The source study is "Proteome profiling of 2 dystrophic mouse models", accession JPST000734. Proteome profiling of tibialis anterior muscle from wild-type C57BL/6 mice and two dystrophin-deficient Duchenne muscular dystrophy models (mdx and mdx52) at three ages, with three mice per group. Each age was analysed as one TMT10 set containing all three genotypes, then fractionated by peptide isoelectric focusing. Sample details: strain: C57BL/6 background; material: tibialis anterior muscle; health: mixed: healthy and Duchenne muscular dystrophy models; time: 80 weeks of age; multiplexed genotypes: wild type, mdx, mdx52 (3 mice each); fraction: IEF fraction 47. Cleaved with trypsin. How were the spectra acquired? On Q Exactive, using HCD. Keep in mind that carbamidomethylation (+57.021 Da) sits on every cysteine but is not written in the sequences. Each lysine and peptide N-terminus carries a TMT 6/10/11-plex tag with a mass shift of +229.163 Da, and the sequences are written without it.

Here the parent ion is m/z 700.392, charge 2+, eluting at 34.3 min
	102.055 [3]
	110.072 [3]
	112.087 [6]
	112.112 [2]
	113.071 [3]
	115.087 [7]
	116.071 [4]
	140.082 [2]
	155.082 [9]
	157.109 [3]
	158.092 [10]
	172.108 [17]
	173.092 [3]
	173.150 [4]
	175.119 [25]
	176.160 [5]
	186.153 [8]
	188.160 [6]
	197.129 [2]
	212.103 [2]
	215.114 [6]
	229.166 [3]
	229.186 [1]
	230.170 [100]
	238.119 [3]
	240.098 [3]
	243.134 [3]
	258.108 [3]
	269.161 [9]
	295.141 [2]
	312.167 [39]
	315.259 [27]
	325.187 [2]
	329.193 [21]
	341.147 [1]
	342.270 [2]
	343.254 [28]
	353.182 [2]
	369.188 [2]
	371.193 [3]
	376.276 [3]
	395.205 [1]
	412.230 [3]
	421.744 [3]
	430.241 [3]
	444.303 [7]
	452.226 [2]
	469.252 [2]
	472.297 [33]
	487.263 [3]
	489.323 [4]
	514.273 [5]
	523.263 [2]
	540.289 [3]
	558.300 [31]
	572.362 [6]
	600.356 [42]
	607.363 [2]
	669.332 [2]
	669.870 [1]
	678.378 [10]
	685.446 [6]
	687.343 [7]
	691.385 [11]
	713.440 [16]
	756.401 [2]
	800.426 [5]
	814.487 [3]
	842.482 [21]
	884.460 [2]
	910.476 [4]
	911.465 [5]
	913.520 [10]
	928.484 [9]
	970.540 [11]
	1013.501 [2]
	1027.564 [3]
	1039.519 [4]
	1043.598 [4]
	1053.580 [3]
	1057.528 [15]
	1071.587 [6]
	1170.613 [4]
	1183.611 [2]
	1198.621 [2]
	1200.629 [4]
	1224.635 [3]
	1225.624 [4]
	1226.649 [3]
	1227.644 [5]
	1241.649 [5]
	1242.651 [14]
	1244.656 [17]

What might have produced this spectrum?
IEQIEAGTPGR
Confidence in the match: 99%
Close rivals: none close

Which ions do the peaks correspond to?
175.119 y1, 329.193 y3, 430.241 y4, 487.263 y5, 558.300 y6, 687.343 y7, 800.426 y8, 928.484 y9, 1057.528 y10, 343.254 b1, 472.297 b2, 600.356 b3, 713.440 b4, 842.482 b5, 913.520 b6, 970.540 b7, 1071.587 b8, 157.109 y1-H2O, 158.092 y1-NH3, 215.114 y2-NH3, 312.167 y3-NH3, 412.230 y4-H2O, 469.252 y5-H2O, 540.289 y6-H2O, 669.332 y7-H2O, 910.476 y9-H2O, 911.465 y9-NH3, 1039.519 y10-H2O, 1053.580 b8-H2O, 315.259 a1, 444.303 a2, 572.362 a3, 685.446 a4, 814.487 a5, 1043.598 a8, 691.385 precursor-H2O(2+), 155.082 int(PG), 240.098 int(EQ-H2O), 243.134 int(IE), 258.108 int(EQ), 353.182 int(EQI-H2O), 371.193 int(EQI), 102.055 imm. E, 112.087 imm. R-NH3, 230.170 intact tag

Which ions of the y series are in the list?
y1, y3, y4, y5, y6, y7, y8, y9 and y10.

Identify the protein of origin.
Thioredoxin reductase 1, cytoplasmic (Txnrd1, Q9JMH6), residues 370 to 380.

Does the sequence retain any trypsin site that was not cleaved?
No.